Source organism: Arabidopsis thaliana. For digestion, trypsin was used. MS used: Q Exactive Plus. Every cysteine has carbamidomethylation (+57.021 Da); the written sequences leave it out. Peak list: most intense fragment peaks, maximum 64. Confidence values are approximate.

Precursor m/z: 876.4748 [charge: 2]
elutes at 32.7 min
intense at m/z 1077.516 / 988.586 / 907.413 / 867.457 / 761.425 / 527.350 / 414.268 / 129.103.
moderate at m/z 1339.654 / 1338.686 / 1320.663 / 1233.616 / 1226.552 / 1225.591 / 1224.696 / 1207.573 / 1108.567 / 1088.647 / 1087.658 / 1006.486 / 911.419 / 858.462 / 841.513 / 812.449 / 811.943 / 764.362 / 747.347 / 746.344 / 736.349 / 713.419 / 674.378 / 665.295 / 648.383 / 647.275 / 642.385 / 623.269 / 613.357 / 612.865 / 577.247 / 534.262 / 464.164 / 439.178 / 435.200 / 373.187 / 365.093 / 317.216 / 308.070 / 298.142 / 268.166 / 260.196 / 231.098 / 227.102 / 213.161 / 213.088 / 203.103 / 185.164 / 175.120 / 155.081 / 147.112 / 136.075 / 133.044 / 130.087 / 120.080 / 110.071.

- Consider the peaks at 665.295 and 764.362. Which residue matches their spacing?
  A difference of 99.067 is observed; it matches valine (V), residue mass 99.068.

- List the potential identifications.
  ETPEAHVFKADLPGLK
Confidence in the match: 99%
Lower-ranked matches: none in contention

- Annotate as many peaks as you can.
  Imm-H 110.071; Imm-F 120.080; y1-H2O 129.103; y1-NH3 130.087; y1 147.112; int. PG 155.081; a2 203.103; b2-H2O 213.088; int. PE 227.102; b2 231.098; y2 260.196; int. LPG 268.166; int. PEA 298.142; y3 317.216; y4 414.268; int. PEAH 435.200; b4-H2O 439.178; y5 527.350; y11++ 612.865; y6 642.385; b6-H2O 647.275; y12++ 648.383; b6 665.295; y7 713.419; b7-H2O 746.344; y14++ 761.425; b7 764.362; y15++ 811.943; y15++ isotope 812.449; y8 841.513; prec-H2O++ 867.457; b8 911.419; y9 988.586; y10 1087.658; b11-H2O 1207.573; y11 1224.696; b11 1225.591; b12-H2O 1320.663; b12 1338.686

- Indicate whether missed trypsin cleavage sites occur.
  It contains 1, located after K9.

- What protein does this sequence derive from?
  17.6 kDa class I heat shock protein 2 (HSP17.6B, Q9ZW31), residues 52 to 67 (not unique: other genes encoding it, 2).

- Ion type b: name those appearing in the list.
  b2, b6, b7, b8, b11 and b12.

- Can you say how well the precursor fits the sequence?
  Referenced to the computed m/z of 876.4700, the error is +5.5 ppm.